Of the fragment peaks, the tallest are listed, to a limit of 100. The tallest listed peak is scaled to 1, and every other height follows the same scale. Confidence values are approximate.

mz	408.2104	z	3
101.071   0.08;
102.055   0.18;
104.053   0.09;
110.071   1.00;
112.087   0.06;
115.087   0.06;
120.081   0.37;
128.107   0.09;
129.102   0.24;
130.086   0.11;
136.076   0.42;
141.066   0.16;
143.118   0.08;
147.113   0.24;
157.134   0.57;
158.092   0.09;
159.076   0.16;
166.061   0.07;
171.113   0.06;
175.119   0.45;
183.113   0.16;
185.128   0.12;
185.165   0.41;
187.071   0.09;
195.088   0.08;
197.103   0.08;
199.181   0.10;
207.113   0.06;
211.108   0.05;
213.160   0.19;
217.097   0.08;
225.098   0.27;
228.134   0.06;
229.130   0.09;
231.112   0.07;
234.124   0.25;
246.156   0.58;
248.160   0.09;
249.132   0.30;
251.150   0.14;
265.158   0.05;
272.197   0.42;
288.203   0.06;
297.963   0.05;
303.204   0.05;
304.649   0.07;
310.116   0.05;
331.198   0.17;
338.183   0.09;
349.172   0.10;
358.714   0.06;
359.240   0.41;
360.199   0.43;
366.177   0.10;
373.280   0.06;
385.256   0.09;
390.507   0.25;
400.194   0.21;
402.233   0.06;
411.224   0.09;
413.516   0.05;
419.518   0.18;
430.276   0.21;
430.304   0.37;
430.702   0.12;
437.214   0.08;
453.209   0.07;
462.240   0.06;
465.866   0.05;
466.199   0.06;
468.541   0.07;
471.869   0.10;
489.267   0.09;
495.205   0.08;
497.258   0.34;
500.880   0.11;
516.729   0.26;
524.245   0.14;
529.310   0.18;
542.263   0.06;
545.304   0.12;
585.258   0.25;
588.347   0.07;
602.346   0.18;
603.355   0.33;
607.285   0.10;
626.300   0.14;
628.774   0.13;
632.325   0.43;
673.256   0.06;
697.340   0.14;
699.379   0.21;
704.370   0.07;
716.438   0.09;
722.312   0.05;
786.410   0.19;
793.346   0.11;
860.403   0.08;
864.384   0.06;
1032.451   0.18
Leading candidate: ADLHSPGDAIAR
Assignment confidence: near certain
Calculated mass: 1221.6102 Da | Precursor mass error: -0.7 ppm | Cleavages seen: 9 of 11 | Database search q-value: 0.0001 | Order not fixed by the main ion series: A1-D2, P6-G7
What each peak is:
110.07,immonium H
112.09,immonium R-NH3
158.09,y1-NH3
159.08,a2
175.12,y1
187.07,b2
229.13,y2-NH3
246.16,y2
338.18,internal LHS
359.24,y3
366.18,internal DLH
430.28,y4
437.21,b4
453.21,internal DLHS
462.24,y9^2
524.25,b5
545.30,y5
699.38,y7
786.41,y8
793.35,b8
864.38,b9
Looks chimeric with: LNFSHGDYAEHGQR (4+), giving b2 228.13, y3 360.20, y4 497.26, y5 626.30, y6 697.34, y7 860.40, y9 1032.45

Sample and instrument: enzyme=trypsin. Acquisition details: instrument Orbitrap Exploris 480, fragmentation HCD.